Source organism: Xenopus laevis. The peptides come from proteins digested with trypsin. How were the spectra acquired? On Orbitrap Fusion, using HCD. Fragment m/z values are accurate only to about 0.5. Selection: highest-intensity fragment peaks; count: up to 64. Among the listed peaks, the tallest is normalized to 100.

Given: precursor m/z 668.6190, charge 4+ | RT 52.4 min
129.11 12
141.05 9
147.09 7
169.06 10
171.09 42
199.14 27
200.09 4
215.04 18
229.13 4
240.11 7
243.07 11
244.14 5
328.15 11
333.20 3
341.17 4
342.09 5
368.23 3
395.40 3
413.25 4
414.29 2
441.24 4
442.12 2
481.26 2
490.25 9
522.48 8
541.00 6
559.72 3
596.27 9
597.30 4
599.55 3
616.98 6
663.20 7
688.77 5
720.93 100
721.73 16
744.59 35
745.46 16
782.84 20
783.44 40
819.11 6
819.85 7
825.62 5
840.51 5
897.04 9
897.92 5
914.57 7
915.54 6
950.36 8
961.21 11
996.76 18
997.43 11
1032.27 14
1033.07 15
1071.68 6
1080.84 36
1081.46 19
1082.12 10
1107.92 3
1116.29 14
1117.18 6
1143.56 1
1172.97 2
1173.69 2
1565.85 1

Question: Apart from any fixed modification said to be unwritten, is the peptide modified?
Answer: None.

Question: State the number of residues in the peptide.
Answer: Length: 24 residues.

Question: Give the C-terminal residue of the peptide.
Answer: Lysine, written K.

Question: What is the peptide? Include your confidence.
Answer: VVEIAPAAQLDPQLRDRLTHDSVK (99%)

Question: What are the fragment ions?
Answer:
129.11,y1-H2O
147.09,y1
171.09,a2
199.14,b2
229.13,y2-NH3
328.15,b3
333.20,y3
413.25,a4
441.24,b4
490.25,y12^3
522.48,y13^3
720.93,y19^3
744.59,y20^3
782.84,y13^2
840.51,y14^2
897.04,y15^2
961.21,y16^2
996.76,y17^2
1032.27,y18^2
1071.68,y19-H2O^2
1080.84,y19^2
1116.29,y20^2

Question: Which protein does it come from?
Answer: Pyruvate carboxylase (LOC108715122, A0A1L8GCZ4), residues 274 to 297.